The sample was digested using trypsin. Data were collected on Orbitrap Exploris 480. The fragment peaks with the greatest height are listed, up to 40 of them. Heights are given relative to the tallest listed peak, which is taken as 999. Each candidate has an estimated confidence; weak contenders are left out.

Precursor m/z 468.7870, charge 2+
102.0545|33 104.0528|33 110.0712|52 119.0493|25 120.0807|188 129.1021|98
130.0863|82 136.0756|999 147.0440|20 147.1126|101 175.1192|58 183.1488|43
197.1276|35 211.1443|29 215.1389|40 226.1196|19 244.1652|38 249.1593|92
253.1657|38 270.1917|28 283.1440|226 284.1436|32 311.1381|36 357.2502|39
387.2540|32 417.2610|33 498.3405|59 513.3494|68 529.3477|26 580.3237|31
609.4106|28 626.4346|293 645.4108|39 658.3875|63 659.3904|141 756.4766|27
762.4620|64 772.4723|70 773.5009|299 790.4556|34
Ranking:
  YFIRPLK | 98%
Mods: none | Mass error: +0.2 ppm | Intensity explained: 75% | Cleavages seen: 5 of 6 | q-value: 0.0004 | Precursor neutral mass: 935.559 Da | Order not fixed by the main ion series: P5-L6
Interpreted peaks: imm(Y) 136.0756, y6 773.5009, y5 626.4346, a2 283.1440, imm(F) 120.0807, y1 147.1126, y1-H2O 129.1021, y1-NH3 130.0863, y4 513.3494, a6 762.4620, int PL-CO 183.1488, y3 357.2502, b2 311.1381, b6 790.4556, int FIR 417.2610, y6++ 387.2540, b4 580.3237, int PL 211.1443, y5-NH3 609.4106, int IR 270.1917, y6-NH3 756.4766